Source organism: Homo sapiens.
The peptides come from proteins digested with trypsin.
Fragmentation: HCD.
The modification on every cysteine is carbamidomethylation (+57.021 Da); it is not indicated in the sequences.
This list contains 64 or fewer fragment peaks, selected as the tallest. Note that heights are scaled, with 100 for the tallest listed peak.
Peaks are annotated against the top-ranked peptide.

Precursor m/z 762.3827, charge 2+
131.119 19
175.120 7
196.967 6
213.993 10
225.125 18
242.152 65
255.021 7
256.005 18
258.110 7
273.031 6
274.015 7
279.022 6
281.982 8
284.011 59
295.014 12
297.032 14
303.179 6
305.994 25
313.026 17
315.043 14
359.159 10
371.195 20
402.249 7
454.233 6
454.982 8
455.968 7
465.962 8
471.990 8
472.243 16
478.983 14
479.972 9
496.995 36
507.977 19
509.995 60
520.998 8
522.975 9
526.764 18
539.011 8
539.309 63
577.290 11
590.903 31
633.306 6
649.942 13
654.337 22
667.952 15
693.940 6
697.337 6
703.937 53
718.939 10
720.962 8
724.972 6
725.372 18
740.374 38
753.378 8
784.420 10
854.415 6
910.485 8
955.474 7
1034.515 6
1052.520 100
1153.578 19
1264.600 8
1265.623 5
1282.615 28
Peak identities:
- 175.120: y_1+ +R
- 303.179: y_2+ +Q
- 402.249: y_3+ +V
- 539.309: y_4+ +H
- 654.337: y_5+ +N[+0.9840]
- 725.372: y_6+ +A
- 854.415: y_7+ +E
- 955.474: y_8+ +T
- 1052.520: y_9+ +P
- 526.764: y_9++
- 1153.578: y_10+ +T
- 577.290: y_10++
- 1282.615: y_11+ +E
- 242.152: b_2+ +LQ
- 371.195: b_3+ +E
- 472.243: b_4+ +T
- 1034.515: y_9-H2O+
- 1264.600: y_11-H2O+
- 225.125: b_2-NH3+
- 454.233: b_4-H2O+
- 753.378: parent-H2O++
- 258.110: int(QE)
- 359.159: int(QET)
Best candidate: LQETPTEAN[+0.9840]HVQR (99%)
Formula: C63H102N20O24
Share of listed intensity explained: 43%
Backbone bonds with an ion: 11 of 12
From protein: Sodium/hydrogen exchanger 9B2 (SLC9B2, Q86UD5)
Species: Homo sapiens
Order not shown by the fragments: L1-Q2